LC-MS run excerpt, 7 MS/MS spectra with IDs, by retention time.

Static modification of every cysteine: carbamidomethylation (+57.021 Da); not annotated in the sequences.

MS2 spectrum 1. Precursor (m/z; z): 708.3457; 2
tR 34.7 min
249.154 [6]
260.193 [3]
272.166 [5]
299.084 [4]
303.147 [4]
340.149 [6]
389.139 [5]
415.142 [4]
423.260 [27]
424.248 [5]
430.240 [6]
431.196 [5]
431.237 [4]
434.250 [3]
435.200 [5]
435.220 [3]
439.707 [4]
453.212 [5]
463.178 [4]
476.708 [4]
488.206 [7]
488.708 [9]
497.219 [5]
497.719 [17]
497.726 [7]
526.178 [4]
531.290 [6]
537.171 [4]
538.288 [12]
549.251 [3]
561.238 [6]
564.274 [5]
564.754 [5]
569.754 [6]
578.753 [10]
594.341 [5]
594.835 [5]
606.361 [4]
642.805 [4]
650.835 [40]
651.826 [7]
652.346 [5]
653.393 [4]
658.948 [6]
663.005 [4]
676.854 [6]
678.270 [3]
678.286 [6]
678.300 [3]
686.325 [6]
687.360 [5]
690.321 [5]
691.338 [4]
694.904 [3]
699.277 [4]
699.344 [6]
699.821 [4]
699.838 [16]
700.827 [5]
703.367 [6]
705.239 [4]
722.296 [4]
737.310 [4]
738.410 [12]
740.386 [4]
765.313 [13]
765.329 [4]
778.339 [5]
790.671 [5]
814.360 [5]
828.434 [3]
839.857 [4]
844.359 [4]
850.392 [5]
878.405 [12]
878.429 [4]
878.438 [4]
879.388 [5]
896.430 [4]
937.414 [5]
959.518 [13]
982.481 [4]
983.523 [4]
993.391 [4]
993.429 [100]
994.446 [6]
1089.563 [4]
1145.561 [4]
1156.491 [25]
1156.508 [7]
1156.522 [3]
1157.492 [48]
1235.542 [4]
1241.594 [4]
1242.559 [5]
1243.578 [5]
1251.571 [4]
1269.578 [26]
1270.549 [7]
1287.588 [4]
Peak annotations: 260.193 y2+, 423.260 y3+, 431.196 b7-NH3++, 435.200 b3+, 439.707 b7++, 488.206 b8-H2O++, 488.708 b8-NH3++, 497.219 b8++, 538.288 y4+, 549.251 b4+, 564.274 y9-NH3++, 569.754 b9-H2O++, 578.753 b9++, 650.835 y10++, 678.286 b5+, 699.344 parent-H2O++, 699.838 parent-NH3++, 738.410 y6+, 765.313 b6+, 878.405 b7+, 993.429 b8+, 1156.491 b9+, 1251.571 b10-H2O+, 1269.578 b10+
Possible peptides:
* DRYNESLDYLK [98%]
Intensity explained: 47%
Bond coverage: 9 of 10
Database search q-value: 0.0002

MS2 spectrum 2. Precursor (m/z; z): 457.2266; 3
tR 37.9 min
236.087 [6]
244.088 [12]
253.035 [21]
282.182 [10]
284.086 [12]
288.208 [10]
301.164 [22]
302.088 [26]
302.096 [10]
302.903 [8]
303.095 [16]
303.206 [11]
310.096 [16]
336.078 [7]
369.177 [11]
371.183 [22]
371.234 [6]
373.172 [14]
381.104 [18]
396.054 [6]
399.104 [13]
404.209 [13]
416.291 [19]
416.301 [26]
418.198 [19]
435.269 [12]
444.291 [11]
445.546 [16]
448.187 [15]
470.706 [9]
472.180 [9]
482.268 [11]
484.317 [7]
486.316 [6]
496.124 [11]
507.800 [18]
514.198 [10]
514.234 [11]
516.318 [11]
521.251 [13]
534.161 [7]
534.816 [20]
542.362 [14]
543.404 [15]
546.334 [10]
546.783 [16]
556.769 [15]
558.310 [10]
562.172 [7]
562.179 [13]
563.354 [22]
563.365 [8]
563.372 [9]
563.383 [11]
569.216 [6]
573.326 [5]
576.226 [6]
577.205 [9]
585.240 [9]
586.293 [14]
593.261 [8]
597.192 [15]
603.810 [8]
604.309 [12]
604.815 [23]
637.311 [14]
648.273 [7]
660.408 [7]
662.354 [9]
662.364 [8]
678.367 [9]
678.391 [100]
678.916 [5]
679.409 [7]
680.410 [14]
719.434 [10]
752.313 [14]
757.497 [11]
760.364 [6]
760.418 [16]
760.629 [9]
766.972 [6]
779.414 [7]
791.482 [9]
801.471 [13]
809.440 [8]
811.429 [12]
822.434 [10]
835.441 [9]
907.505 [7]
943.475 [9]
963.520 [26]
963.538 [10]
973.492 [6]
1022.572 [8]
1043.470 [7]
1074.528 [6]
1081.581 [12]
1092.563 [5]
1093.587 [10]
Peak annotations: 282.182 y4++, 416.301 y3+, 482.268 y8++, 546.334 y4-NH3+, 546.783 y9++, 562.179 b5-NH3+, 563.365 y4+, 603.810 y10++, 604.309 y10++ isotope, 678.391 y5+, 791.482 y6+, 963.520 y8+, 1092.563 y9+
Possible peptides:
* YNEGDIDFLRK [99%]
Intensity explained: 20%
Bond coverage: 7 of 10
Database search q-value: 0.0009

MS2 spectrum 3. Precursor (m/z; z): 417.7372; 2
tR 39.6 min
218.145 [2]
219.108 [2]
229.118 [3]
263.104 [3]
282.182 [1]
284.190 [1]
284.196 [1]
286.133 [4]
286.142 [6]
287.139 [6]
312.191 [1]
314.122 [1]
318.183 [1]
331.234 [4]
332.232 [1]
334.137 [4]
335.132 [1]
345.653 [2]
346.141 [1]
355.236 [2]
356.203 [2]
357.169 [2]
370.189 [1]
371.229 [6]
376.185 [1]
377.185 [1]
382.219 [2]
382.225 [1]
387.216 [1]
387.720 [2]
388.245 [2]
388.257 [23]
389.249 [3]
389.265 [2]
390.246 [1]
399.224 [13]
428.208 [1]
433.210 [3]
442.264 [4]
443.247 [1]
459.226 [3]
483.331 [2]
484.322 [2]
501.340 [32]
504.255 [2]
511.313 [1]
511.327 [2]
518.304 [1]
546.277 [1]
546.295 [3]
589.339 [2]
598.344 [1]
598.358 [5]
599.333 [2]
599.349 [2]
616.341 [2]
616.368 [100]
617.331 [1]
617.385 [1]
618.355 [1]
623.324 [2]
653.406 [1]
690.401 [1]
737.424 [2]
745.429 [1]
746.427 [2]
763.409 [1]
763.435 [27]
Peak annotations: 229.118 DL internal, 263.104 FD internal, 284.196 LGI internal, 286.142 DLG internal, 331.234 y3+, 334.137 b3+, 355.236 LGIA internal, 371.229 y4-NH3+, 376.185 FDL internal, 382.219 y7++, 388.257 y4+, 399.224 DLGI internal, 433.210 FDLG internal, 501.340 y5+, 589.339 a6+, 598.358 y6-H2O+, 599.333 y6-NH3+, 616.368 y6+, 617.331 b6+, 745.429 y7-H2O+, 763.435 y7+
Possible peptides:
* AFDLGIAK [99%]
Intensity explained: 75%
Bond coverage: 6 of 7
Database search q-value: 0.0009

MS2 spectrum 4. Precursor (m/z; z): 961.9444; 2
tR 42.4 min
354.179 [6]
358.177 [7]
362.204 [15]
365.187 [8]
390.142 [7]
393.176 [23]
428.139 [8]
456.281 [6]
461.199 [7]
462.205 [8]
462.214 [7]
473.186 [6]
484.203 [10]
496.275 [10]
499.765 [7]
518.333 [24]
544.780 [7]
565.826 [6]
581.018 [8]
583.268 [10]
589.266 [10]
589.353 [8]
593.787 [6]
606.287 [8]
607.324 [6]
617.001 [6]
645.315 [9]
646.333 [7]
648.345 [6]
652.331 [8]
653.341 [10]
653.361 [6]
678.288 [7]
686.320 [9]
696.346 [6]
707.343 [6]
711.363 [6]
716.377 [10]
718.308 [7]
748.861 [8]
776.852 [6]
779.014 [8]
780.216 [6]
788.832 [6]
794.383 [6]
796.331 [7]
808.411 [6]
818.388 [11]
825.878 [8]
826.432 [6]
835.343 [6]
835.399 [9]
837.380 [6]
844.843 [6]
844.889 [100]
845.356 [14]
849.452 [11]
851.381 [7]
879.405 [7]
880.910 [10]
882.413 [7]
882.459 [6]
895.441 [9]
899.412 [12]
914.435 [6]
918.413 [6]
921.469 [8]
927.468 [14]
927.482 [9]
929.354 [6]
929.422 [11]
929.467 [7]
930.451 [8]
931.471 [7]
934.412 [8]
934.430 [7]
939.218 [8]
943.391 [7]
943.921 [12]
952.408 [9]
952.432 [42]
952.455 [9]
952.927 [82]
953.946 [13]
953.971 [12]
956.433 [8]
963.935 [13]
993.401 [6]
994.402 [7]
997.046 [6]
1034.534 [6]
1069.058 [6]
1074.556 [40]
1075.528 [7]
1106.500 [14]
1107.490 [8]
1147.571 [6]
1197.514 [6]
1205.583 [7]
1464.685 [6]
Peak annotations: 461.199 b4+, 484.203 PEQE internal, 583.268 PEQEV internal, 589.266 b5+, 718.308 b6+, 844.889 y14++, 930.451 b8+, 952.927 parent-H2O++, 993.401 y8+, 994.402 y8+ isotope, 1106.500 y9+, 1205.583 y10+
Possible peptides:
* YAPEQEVIDECEEIAK [90%]
Intensity explained: 25%
Bond coverage: 6 of 15
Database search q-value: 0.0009

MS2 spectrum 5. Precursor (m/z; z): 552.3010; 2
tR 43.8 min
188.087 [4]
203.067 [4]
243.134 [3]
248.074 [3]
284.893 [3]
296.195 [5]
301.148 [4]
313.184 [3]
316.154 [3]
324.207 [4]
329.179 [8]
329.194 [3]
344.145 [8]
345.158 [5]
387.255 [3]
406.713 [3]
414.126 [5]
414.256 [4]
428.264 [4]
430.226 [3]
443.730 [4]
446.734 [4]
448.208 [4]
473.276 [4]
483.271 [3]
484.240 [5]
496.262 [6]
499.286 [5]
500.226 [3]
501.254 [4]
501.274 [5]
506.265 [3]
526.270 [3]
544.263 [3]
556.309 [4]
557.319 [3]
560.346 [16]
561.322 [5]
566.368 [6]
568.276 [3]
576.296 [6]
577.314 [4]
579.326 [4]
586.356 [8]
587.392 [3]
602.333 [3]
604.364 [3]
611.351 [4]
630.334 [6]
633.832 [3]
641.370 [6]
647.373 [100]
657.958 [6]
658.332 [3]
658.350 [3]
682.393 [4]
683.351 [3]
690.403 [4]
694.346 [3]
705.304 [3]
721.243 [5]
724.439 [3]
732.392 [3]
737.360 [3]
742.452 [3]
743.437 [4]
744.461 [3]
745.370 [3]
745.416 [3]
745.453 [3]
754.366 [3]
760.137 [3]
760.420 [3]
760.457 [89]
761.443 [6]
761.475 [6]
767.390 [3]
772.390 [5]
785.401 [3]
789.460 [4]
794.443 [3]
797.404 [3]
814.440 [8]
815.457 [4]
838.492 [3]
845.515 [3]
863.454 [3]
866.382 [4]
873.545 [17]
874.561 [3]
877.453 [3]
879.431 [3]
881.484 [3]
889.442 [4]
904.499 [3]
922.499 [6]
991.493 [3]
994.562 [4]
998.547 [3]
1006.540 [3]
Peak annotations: 203.067 a2+, 316.154 a3+, 329.179 y3-NH3+, 344.145 b3+, 428.264 y8-H2O++, 544.263 b5+, 560.346 y5+, 647.373 y6+, 742.452 y7-H2O+, 743.437 y7-NH3+, 760.457 y7+, 873.545 y8+
Possible peptides:
* DDILSTLQAK [90%]
Intensity explained: 43%
Bond coverage: 4 of 9
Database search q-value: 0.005

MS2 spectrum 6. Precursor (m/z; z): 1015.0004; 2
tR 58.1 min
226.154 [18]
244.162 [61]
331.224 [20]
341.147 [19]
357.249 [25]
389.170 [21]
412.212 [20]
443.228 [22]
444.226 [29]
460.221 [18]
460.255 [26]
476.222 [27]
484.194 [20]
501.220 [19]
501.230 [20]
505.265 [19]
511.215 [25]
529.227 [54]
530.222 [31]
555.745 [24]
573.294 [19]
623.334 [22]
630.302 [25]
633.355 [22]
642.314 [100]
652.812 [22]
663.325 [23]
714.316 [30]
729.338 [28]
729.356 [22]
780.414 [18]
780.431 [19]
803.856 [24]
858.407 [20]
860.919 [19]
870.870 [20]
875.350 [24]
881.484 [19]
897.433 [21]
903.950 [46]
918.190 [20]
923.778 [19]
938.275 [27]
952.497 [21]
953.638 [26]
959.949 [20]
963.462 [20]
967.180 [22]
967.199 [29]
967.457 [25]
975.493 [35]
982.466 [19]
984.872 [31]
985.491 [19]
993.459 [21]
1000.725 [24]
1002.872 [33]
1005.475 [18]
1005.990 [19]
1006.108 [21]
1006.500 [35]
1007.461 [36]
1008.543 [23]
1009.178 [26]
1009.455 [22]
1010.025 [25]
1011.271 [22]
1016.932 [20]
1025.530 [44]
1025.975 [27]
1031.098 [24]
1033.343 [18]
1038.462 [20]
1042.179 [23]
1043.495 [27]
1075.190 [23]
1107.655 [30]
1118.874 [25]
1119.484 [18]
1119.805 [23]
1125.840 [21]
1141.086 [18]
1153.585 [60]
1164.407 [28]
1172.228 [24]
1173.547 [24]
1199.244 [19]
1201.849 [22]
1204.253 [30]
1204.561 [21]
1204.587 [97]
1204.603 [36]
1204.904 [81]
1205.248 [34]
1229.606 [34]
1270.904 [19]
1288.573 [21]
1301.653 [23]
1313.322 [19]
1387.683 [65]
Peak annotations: 226.154 y2-H2O+, 244.162 y2+, 357.249 y3+, 501.230 a5+, 511.215 b5-H2O+, 529.227 b5+, 633.355 y5+, 642.314 b6+, 729.338 b7+, 780.431 y6+, 858.407 b8-H2O+, 1005.990 parent-H2O++, 1006.500 parent-NH3++, 1025.530 y9+, 1153.585 y10+, 1387.683 y12+
Possible peptides:
* VENGEISFQTGSFFEIPK [99%]
Intensity explained: 22%
Bond coverage: 9 of 17
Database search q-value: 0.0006

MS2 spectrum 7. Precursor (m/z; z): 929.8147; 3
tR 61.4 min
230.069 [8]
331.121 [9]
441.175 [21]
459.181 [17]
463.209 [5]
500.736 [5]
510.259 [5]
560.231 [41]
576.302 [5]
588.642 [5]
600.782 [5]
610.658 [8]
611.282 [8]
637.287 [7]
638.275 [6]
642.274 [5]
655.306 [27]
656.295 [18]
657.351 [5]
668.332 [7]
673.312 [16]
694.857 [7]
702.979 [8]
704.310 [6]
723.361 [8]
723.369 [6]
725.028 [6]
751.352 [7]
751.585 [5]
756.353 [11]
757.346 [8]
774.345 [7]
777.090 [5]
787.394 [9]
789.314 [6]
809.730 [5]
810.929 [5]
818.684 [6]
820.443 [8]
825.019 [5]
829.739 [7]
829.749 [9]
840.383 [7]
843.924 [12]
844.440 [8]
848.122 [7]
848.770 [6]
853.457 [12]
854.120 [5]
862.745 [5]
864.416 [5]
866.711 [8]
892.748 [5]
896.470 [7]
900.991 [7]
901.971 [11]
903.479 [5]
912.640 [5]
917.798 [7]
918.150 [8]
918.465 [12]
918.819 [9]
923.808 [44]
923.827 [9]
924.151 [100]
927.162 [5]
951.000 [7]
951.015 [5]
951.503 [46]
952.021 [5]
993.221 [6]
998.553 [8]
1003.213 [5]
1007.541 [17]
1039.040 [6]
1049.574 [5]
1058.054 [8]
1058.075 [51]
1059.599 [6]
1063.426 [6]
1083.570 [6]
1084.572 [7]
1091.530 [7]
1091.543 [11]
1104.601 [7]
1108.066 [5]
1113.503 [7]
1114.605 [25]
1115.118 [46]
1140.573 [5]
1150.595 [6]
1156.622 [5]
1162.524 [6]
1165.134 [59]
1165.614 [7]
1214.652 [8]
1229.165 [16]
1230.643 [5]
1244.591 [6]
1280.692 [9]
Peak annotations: 331.121 b3+, 441.175 b4-H2O+, 459.181 b4+, 560.231 b5+, 655.306 b6-H2O+, 656.295 b6-NH3+, 673.312 b6+, 694.857 y11++, 723.361 y12++, 756.353 b7-H2O+, 757.346 b7-NH3+, 787.394 y13++, 810.929 b15-NH3++, 843.924 y14++, 853.457 y22+++, 923.808 parent-H2O+++, 924.151 parent-NH3+++, 951.000 y16++, 998.553 y17-H2O++, 1007.541 y17++, 1039.040 b19-H2O++, 1049.574 y18-NH3++, 1058.075 y18++, 1083.570 b10-H2O+, 1084.572 b10-NH3+, 1114.605 y19++, 1150.595 y9+, 1156.622 y20-NH3++, 1165.134 y20++, 1214.652 b11+, 1229.165 y21++
Possible peptides:
* DNTQTLTLTLIQGHTPCSILIEYR [90%]
Intensity explained: 53%
Bond coverage: 12 of 23
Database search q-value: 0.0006

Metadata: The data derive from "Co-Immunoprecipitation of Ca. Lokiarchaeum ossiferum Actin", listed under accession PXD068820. The sample was prepared from Candidatus Lokiarchaeum ossiferum. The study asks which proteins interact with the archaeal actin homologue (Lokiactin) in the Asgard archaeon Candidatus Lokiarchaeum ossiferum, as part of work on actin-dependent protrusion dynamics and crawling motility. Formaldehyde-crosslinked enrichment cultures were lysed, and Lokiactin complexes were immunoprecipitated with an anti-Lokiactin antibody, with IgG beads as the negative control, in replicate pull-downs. Sample conditions: material: formaldehyde-crosslinked cell lysate; treatment: IgG beads (control); extract: immunoprecipitation, on-bead digest. Protein cleavage by trypsin. Measured on timsTOF HT.